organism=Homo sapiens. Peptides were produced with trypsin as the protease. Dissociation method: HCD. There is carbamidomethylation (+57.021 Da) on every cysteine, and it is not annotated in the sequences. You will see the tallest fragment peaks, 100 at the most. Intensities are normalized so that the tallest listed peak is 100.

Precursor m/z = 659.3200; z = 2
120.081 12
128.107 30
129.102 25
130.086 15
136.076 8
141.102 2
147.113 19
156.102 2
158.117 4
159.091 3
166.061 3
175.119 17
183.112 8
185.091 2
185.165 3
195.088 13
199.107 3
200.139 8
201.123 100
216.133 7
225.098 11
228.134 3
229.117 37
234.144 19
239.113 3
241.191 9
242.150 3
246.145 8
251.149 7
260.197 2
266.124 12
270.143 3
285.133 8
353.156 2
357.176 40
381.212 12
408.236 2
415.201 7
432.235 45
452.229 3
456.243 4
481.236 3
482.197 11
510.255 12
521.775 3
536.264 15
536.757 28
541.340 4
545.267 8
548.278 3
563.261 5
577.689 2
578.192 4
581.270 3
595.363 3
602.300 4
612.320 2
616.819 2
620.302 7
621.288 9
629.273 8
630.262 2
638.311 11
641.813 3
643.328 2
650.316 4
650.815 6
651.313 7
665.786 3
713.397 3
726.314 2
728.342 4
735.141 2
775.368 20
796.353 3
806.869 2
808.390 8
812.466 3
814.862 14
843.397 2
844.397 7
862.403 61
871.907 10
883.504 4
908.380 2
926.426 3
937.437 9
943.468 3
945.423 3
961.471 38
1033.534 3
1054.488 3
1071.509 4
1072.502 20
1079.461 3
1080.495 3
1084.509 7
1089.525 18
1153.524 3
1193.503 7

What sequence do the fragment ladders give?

Precursor at m/z 659.3200 and 2+, hence neutral mass 1316.625 Da.

From the C-terminus, the y series, with water plus one proton (19.018) as its origin:
y1 147.113: +128.095 = K
y2 234.144: +87.031 = S
y3 381.212: +147.068 = F
y4 510.255: +129.043 = E
y5 638.311: +128.056 = Q
y6 775.368: +137.057 = H
y7 862.403: +87.035 = S
y8 961.471: +99.068 = V
y9 1089.525: +128.054 = Q
How far from the last y ion to MH+? 228.11 = maybe D + L/I, or E + V, or M + P; order not shown

We read the b series from the N-terminus, starting from a proton (1.007):
b2 229.117: +228.110 = maybe D + L/I, or E + V, or M + P; order not shown
b3 357.176: +128.059 = Q
b4 456.243: +99.067 = V
b 808.390: +352.147 = a stretch that the mass alone does not identify
b 937.437: +129.047 = E
b 1084.509: +147.072 = F
Beyond the last b ion, up to the whole peptide (MH+, less water): 215.11 = maybe K + S; order not shown

So far the sequence reads [228.110]QVSHQEFSK, with masses in place of the unread parts.

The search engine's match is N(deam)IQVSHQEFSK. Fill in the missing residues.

N(deam)I weighs 228.111, for the gap of 228.110.
The whole peptide comes to 1316.636 Da, against 1316.625 measured.

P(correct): 0.99
Fragment annotation: 120.081: imm(F), 129.102: y1-H2O, 130.086: y1-NH3, 147.113: y1, 200.139: internal QV-CO, 201.123: a2, 216.133: y2-H2O, 225.098: internal SH, 228.134: internal QV, 229.117: b2, 234.144: y2, 242.150: internal IQ, 266.124: internal HQ, 353.156: internal SHQ, 357.176: b3, 381.212: y3, 456.243: b4, 481.236: y8(2+), 482.197: internal SHQE, 510.255: y4, 536.264: y9-H2O(2+), 536.757: y9-NH3(2+), 545.267: y9(2+), 620.302: y5-H2O, 621.288: y5-NH3, 638.311: y5, 650.316: precursor-H2O(2+), 650.815: precursor-NH3(2+), 651.313: precursor-NH3(2+) M+1, 775.368: y6, 808.390: b7, 844.397: y7-H2O, 862.403: y7, 937.437: b8, 943.468: y8-H2O, 961.471: y8, 1071.509: y9-H2O, 1072.502: y9-NH3, 1084.509: b9, 1089.525: y9, 1153.524: b10-H2O